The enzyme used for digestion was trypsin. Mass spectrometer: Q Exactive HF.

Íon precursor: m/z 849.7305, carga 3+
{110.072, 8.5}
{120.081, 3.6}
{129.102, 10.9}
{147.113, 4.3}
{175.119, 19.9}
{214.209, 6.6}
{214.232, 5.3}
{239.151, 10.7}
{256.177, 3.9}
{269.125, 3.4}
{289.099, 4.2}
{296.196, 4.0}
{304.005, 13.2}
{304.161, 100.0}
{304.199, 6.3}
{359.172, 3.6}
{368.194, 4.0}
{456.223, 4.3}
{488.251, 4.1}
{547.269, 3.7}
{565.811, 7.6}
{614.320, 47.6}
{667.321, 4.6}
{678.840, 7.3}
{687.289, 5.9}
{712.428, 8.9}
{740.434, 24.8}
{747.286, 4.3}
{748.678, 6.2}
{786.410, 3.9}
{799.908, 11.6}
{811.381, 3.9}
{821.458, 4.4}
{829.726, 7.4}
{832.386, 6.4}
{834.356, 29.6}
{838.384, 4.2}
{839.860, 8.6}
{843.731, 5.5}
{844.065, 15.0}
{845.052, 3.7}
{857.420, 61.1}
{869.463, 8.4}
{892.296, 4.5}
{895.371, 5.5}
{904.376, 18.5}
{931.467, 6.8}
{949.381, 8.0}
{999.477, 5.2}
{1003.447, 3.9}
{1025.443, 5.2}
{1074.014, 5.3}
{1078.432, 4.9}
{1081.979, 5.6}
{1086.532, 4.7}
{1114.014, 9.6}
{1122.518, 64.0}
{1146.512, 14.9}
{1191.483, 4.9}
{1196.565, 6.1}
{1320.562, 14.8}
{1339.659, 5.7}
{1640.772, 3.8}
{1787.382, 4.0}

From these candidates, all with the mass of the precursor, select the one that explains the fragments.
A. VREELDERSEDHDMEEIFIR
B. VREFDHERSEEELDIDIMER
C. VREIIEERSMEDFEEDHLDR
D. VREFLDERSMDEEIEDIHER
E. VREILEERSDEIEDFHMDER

Option E. Matches (b and y ions) = 4 for A, 6 for B, 9 for C, 6 for D and 21 for E.

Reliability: very high, 99%
Identified fragments:
175.119	y1
304.161	y2
687.289	y5
834.356	y6
949.381	y7
1078.432	y8
1320.562	y10
839.860	y13 2+
904.376	y14 2+
1025.443	y16 2+
1081.979	y17 2+
1146.512	y18 2+
256.177	b2
740.434	b6
869.463	b7
614.320	b10 2+
678.840	b11 2+
799.908	b13 2+
857.420	b14 2+
999.477	b16 2+
1122.518	b18 2+
895.371	y14-H2O 2+
239.151	b2-NH3
120.081	b2-NH3 2+
368.194	b3-NH3
1339.659	b11-NH3
1114.014	b18-NH3 2+
843.731	p-H2O 3+
844.065	p-NH3 3+
110.072	Imm-H